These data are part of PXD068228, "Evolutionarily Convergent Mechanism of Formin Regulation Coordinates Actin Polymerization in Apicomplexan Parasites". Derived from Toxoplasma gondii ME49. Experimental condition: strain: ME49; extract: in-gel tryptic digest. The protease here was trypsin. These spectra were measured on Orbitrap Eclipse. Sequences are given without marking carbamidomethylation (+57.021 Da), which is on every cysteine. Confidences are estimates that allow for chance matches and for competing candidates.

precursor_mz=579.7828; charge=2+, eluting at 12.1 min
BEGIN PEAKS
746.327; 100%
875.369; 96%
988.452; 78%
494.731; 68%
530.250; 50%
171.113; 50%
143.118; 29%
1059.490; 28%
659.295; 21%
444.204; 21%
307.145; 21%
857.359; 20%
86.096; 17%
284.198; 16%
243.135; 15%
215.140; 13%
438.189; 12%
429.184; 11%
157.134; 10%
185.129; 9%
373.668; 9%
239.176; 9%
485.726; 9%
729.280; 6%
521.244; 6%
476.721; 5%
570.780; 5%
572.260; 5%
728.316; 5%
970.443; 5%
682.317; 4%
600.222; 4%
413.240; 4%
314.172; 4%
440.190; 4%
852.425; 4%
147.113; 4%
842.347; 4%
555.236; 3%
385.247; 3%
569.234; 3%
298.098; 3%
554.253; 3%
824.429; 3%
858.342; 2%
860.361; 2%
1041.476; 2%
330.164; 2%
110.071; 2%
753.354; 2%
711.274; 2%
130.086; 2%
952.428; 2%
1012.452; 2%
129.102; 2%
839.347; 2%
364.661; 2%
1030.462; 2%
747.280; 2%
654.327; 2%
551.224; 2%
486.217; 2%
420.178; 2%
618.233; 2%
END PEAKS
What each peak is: 147.113 -> y1 +K; 307.145 -> y2 +C; 444.204 -> y3 +H; 572.260 -> y4 +Q; 659.295 -> y5 +S; 746.327 -> y6 +S; 373.668 -> y6++; 875.369 -> y7 +E; 438.189 -> y7++; 988.452 -> y8 +L; 494.731 -> y8++; 1059.490 -> y9 +A; 530.250 -> y9++; 171.113 -> b2 +VA; 284.198 -> b3 +L; 413.240 -> b4 +E; 852.425 -> b8; 1012.452 -> b9 +C; 129.102 -> y1-H2O; 130.086 -> y1-NH3; 554.253 -> y4-H2O; 555.236 -> y4-NH3; 728.316 -> y6-H2O; 364.661 -> y6-H2O++; 857.359 -> y7-H2O; 858.342 -> y7-NH3; 429.184 -> y7-H2O++; 970.443 -> y8-H2O; 485.726 -> y8-H2O++; 486.217 -> y8-NH3++; 1041.476 -> y9-H2O; 521.244 -> y9-H2O++; 143.118 -> a2; 385.247 -> a4; 824.429 -> a8; 570.780 -> precursor-H2O++; 157.134 -> internal AL-CO; 185.129 -> internal AL; 215.140 -> internal LE-CO; 243.135 -> internal LE; 298.098 -> internal HC; 314.172 -> internal ALE; 330.164 -> internal LES; 440.190 -> internal SSQH; 86.096 -> immonium L/I; 110.071 -> immonium H
Ranked matches: {"VALESSQHCK": "99%"}
Modifications: only the fixed ones
Elemental formula: C47H79N15O17S
Theoretical neutral mass: 1157.5499 Da
Bond coverage: 9 of 9
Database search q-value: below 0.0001
Neutral mass: 1157.551 Da
Order taken from the database: none